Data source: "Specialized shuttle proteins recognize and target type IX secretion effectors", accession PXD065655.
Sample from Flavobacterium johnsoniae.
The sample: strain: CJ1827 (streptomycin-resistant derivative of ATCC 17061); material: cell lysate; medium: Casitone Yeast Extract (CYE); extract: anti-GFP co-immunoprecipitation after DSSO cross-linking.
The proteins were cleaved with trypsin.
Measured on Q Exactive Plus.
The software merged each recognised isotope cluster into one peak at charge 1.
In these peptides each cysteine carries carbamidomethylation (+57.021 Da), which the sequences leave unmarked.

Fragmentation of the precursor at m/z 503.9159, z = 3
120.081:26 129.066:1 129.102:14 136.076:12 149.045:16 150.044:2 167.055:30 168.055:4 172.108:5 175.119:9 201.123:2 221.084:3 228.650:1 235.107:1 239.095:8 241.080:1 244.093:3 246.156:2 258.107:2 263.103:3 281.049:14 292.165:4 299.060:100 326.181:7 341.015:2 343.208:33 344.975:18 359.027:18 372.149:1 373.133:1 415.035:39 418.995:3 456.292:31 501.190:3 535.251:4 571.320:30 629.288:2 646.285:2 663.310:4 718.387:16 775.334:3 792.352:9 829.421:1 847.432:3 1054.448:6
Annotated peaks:
mz,ion
120.081,immonium F
129.066,AG internal
136.076,immonium Y
172.108,y3^2
175.119,y1
228.650,y4^2
235.107,FD-28 internal
244.093,DQ internal
246.156,y2
258.107,QE internal
263.103,FD internal
292.165,b2
326.181,y3-17
343.208,y3
372.149,AGDQ internal
373.133,DQE internal
456.292,y4
535.251,b5
571.320,y5
646.285,b6-17
663.310,b6
718.387,y6
792.352,b7
829.421,y7-18
847.432,y7
1054.448,b9
ID: YKAGDQEFDLPAR [near certain, 98%]
Formula: C67H100N18O22; Monoisotopic mass: 1508.7260 Da; Precursor mass error: -0.1 ppm; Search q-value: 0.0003; From protein: Dipeptidyl-peptidase (SAMN05444388_103407, A0A1M5LBB3); Location: 602-614; Species: Flavobacterium johnsoniae; Order not shown by the fragments: Y1-K2, A3-D5